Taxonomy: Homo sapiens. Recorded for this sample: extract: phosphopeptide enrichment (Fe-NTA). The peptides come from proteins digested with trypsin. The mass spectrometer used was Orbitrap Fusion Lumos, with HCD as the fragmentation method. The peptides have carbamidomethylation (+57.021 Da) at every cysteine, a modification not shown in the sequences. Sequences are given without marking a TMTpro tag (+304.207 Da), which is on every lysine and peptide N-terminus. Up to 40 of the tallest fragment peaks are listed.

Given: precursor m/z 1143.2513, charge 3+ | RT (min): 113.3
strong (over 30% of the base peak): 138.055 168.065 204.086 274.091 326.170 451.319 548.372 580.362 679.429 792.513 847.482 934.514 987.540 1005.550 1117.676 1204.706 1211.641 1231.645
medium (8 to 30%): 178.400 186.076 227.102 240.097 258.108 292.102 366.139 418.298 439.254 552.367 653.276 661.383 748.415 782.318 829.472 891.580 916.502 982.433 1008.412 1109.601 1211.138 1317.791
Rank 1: LENSVSAPEPDIS(+79.97)EEELSPEVIVEK (very strong, 98%)
Theoretical neutral mass: 3426.7192 Da; Precursor error: +3.8 ppm; Share of listed intensity explained: 62%; Bonds covered: 15 of 24; Protein: Zinc finger protein 184 (ZNF184, Q99676); Position in protein: 105-129; Taxon: Homo sapiens; Observed mass: 3426.732 Da; Order not fixed by the main ion series: E2-N3, P8-E9, P10-E16, P19-E20
Ions assigned:
| m/z | ion |
|---|---|
| 451.319 | y1 |
| 580.362 | y2 |
| 679.429 | y3 |
| 792.513 | y4 |
| 891.580 | y5 |
| 1117.676 | y7 |
| 1204.706 | y8 |
| 1317.791 | y9 |
| 418.298 | b1 |
| 661.383 | b3 |
| 748.415 | b4 |
| 847.482 | b5 |
| 934.514 | b6 |
| 1005.550 | b7 |
| 1231.645 | b9 |
| 829.472 | b5-H2O |
| 916.502 | b6-H2O |
| 987.540 | b7-H2O |
| 227.102 | PE internal |
| 326.170 | PDI internal |
| 439.254 | PEVI internal |